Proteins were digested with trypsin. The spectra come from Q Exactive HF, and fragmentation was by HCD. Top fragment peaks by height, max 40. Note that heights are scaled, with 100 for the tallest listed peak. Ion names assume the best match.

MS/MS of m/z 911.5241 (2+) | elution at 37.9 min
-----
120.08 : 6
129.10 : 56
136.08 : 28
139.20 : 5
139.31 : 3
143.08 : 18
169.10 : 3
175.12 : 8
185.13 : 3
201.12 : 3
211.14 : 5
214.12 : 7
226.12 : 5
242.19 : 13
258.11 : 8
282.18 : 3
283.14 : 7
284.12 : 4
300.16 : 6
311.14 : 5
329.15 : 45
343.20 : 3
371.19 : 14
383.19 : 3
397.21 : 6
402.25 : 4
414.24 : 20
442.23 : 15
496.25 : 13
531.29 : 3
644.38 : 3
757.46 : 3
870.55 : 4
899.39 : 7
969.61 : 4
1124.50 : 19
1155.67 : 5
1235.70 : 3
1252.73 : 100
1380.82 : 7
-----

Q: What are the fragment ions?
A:
- y11, 1252.73
- b4, 329.15
- a5, 414.24
- b2, 143.08
- b5, 442.23
- int AADL, 371.19
- int LK, 242.19
- y1, 175.12
- int AAD, 258.11
- b3, 214.12
- y12, 1380.82
- int ADL, 300.16
- b4-H2O, 311.14
- y10, 1155.67
- y7, 870.55
- y8, 969.61
- y3, 402.25
- y6, 757.46
- y11-NH3, 1235.70
- y5, 644.38
- int PGEV, 383.19
- y4, 531.29

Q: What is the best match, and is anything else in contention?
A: AAADLKPGEVLLLENLR
Estimated confidence: 99%

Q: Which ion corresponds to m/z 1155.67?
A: m/z 1155.67, ion y10, the last 10 residues (GEVLLLENLR), charge 1+.

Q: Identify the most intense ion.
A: The ion at m/z 1252.73 is y11, corresponding to the last 11 residues (PGEVLLLENLR), charge 1+.

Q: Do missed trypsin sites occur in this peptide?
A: It has none.

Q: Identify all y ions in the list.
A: y1, y3, y4, y5, y6, y7, y8, y10, y11 and y12.